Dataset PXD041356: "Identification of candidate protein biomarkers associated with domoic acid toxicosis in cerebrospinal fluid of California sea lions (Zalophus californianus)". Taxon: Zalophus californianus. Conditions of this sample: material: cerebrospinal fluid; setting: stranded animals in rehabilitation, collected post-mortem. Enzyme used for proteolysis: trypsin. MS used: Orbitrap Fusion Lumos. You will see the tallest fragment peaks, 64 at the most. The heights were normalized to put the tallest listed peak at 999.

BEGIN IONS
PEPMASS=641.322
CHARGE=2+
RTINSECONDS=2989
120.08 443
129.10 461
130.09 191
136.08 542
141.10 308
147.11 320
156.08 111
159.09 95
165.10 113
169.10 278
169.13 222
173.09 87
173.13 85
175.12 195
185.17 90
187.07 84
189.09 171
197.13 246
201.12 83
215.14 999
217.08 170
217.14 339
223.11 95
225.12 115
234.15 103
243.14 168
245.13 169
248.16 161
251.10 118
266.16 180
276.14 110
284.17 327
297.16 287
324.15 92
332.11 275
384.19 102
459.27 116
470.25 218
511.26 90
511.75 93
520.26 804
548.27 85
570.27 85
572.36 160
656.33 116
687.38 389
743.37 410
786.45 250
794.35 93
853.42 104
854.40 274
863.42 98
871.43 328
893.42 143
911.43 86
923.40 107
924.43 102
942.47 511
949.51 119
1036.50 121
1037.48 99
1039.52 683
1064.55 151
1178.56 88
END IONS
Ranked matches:
1. ELPAQSWWHK | confident, 99%
Modified residues: none
Chemical formula: C61H84N16O15
Explained intensity: 55%
Bond coverage: 8 of 9
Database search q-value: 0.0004
Protein: 4F2 cell-surface antigen heavy chain (SLC3A2, A0A6J2BXZ8)
Position in protein: 114-123
Taxon: Zalophus californianus
Stretches of unproven order: E1-L2
Identified fragments: 129.10 = y1-H2O; 130.09 = y1-NH3; 141.10 = internal-PA-CO; 147.11 = y1; 159.09 = immonium W; 169.10 = internal-PA; 215.14 = a2; 225.12 = b2-H2O; 243.14 = b2; 266.16 = y2-H2O; 284.17 = y2; 297.16 = internal-PAQ; 324.15 = internal-WH; 384.19 = internal-PAQS; 470.25 = y3; 511.26 = y8-H2O++; 511.75 = y8-NH3++; 520.26 = y8++; 570.27 = internal-PAQSW; 656.33 = y4; 743.37 = y5; 853.42 = y6-H2O; 854.40 = y6-NH3; 871.43 = y6; 942.47 = y7; 1039.52 = y8